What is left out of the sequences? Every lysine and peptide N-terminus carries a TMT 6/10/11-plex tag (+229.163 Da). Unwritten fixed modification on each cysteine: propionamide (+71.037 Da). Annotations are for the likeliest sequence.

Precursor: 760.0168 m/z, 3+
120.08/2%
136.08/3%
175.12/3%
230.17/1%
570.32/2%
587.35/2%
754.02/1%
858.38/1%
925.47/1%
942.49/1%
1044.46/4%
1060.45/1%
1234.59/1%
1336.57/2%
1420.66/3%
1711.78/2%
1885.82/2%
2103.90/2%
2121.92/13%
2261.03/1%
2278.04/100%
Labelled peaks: {"175.12": "y1", "858.38": "y6", "1044.46": "y8", "1336.57": "y10", "587.35": "b4", "942.49": "b7", "1234.59": "b9", "1420.66": "b11", "1711.78": "b13", "1885.82": "b14", "570.32": "b4-NH3", "925.47": "b7-NH3", "754.02": "parent-H2O³⁺", "2278.04": "parent", "120.08": "imm. F", "136.08": "imm. Y", "230.17": "intact tag"}
What it could be:
1. SGGRPEEYEGEYQCFAR, very likely, 90%
Mods: only the fixed ones
Molecular formula: C95[13C]4H145N26[15N]O33S
Monoisotopic mass: 2277.0323 Da
Precursor error: -1.7 ppm
Explained intensity: 88%
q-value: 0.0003
Taxon: Mus musculus
Stretches of unproven order: S1-R4, P5-E7, Y8-E9, G10-E11, Y12-Q13, F15-A16

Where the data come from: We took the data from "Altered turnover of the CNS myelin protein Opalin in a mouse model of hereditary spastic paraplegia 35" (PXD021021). The analysed material came from Mus musculus. Myelin purified from brain by sucrose gradient; acetone precipitation, DTT reduction, acrylamide alkylation, trypsin digestion, TMTsixplex labelling, OFFGEL fractionation (12 fractions), StageTip desalting; Easy-nLC C18 60 min gradient, Orbitrap Velos HCD top10. Digestion was done with trypsin. These spectra were measured on LTQ Orbitrap Velos. The peak lists were processed by MaxQuant, which moves fragments of known charge to their 1+ m/z.